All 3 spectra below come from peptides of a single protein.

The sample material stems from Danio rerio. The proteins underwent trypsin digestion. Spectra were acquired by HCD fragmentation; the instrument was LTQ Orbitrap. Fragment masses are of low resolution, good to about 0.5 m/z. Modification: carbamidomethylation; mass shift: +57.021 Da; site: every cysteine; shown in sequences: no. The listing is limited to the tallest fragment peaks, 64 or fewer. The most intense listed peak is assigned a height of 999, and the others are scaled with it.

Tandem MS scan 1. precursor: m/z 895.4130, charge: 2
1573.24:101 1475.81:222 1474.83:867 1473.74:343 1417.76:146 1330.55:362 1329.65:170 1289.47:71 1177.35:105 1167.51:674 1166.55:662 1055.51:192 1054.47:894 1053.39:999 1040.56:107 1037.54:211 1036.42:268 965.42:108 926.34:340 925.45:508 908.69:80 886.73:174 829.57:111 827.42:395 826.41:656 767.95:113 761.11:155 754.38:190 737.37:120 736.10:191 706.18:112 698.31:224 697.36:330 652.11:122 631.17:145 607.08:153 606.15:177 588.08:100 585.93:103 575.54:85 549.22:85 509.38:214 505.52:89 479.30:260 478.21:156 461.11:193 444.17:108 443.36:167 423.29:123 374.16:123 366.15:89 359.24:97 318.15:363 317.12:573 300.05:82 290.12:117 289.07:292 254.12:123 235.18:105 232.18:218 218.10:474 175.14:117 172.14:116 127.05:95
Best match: CGVGSYIQVESTNYGR
Probability: 0.99
Other possibilities: nothing close
Interpreted peaks: {"y1": 175.14, "y2": 232.18, "y4": 509.38, "y6": 697.36, "y7": 826.41, "y8": 925.45, "y9": 1053.39, "y10": 1166.55, "y11": 1329.65, "y13": 1473.74, "b2": 218.10, "b3": 317.12, "b4": 374.16, "b5": 461.11, "b7": 737.37, "a3": 289.07, "parent-18^2": 886.73, "y7 13C": 827.42, "y8 13C": 926.34}

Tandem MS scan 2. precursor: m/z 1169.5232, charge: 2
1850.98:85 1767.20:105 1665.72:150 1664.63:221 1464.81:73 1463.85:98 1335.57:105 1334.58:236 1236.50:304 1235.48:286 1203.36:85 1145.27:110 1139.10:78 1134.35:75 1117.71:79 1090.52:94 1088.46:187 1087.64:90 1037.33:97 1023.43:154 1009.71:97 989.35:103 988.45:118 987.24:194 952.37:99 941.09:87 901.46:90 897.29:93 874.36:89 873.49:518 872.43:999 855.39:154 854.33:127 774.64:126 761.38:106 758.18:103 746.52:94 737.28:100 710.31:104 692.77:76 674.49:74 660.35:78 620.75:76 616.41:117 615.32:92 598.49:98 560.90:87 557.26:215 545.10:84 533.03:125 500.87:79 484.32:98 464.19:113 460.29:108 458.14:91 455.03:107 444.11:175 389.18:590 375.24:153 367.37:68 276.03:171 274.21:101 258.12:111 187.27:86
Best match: ICDVSVSNEVFTDPCFGTYK
Probability: 0.99
Other possibilities: nothing close
Interpreted peaks: {"y5": 615.32, "y7": 872.43, "y9": 1088.46, "y10": 1235.48, "y11": 1334.58, "y12": 1463.85, "y14": 1664.63, "y16": 1850.98, "b2": 274.21, "b3": 389.18, "b6": 674.49, "b7": 761.38, "y7-18": 854.33, "y7-17": 855.39, "b5-18": 557.26, "a4": 460.29, "y8 or b9-17": 987.24, "y7 13C": 873.49, "y11 13C": 1335.57, "y12 13C": 1464.81, "y14 13C": 1665.72}

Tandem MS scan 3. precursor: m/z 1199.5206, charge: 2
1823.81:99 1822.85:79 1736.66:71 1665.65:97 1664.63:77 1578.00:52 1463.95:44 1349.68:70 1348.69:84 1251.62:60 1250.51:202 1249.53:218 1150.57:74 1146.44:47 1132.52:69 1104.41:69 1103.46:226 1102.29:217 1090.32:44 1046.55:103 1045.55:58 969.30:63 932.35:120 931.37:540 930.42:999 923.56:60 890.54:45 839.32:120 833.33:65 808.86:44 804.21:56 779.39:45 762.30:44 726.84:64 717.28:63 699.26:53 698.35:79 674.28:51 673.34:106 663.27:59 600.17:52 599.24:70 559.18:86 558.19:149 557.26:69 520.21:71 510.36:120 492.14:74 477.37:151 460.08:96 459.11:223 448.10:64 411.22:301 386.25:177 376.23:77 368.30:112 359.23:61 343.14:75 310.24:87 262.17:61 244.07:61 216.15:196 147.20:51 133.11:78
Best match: NTCTVSASNDVFGDPCYVTYK
Probability: 0.99
Other possibilities: nothing close
Interpreted peaks: {"y1": 147.20, "y2": 310.24, "y3": 411.22, "y4": 510.36, "y5": 673.34, "y6": 833.33, "y7": 930.42, "y8": 1045.55, "y10": 1249.53, "y11": 1348.69, "y14": 1664.63, "y16": 1822.85, "b2": 216.15, "b3": 376.23, "b4": 477.37, "b6": 663.27, "b3-17": 359.23, "b4-18": 459.11, "b5-18": 558.19, "b7-17": 717.28, "b8-17": 804.21, "b11-17": 1132.52, "y5 13C": 674.28, "y7 13C": 931.37, "y10 13C": 1250.51, "y11 13C": 1349.68, "y14 13C": 1665.65, "y16 13C": 1823.81}

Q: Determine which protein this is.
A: Uncharacterized protein LOC449685 precursor (im:6908808, Q1RM63).

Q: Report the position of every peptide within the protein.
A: ICDVSVSNEVFTDPCFGTYK (88-107), CGVGSYIQVESTNYGR (135-150), NTCTVSASNDVFGDPCYVTYK (187-207).

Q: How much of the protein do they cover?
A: They account for 57 of the protein's 222 residues (26%).